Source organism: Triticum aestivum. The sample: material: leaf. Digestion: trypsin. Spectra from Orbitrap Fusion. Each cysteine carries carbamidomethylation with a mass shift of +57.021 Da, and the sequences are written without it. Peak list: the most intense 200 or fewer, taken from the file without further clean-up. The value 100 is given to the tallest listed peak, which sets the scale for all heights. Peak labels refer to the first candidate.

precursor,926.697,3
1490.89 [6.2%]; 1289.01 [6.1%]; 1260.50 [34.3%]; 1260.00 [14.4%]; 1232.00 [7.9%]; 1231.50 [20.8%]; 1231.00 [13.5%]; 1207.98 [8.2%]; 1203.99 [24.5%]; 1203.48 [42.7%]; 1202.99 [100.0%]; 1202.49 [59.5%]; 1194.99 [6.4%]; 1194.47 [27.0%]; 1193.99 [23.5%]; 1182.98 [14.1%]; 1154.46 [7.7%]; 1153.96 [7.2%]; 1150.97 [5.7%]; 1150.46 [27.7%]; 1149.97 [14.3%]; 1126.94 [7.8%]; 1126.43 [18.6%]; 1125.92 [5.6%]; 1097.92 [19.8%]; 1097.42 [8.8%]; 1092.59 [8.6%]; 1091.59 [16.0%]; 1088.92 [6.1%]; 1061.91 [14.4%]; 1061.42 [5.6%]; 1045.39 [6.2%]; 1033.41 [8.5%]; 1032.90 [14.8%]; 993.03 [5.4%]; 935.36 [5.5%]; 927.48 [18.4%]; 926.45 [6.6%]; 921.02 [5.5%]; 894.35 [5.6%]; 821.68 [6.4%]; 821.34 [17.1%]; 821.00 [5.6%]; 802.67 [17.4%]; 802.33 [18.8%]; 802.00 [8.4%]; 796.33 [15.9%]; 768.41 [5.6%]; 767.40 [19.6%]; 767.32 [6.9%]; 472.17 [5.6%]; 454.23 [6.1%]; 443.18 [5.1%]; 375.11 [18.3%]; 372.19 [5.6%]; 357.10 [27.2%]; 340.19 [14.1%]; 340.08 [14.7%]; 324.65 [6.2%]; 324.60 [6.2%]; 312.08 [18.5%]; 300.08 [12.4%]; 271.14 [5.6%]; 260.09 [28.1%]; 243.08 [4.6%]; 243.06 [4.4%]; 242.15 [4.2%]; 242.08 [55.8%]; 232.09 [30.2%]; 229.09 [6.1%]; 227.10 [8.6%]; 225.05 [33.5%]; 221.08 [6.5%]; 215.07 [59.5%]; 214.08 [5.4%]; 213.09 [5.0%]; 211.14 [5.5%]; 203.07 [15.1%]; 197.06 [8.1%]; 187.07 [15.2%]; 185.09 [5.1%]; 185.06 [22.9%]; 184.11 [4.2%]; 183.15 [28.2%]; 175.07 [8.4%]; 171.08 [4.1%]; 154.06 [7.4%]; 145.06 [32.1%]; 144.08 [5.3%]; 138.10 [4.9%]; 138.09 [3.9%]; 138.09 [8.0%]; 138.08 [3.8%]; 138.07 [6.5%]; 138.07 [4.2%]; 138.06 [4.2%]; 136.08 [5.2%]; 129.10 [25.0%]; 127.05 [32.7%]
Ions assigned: no assignments
Candidates, best first: no peptide assigned
Measured neutral mass: 2777.069 Da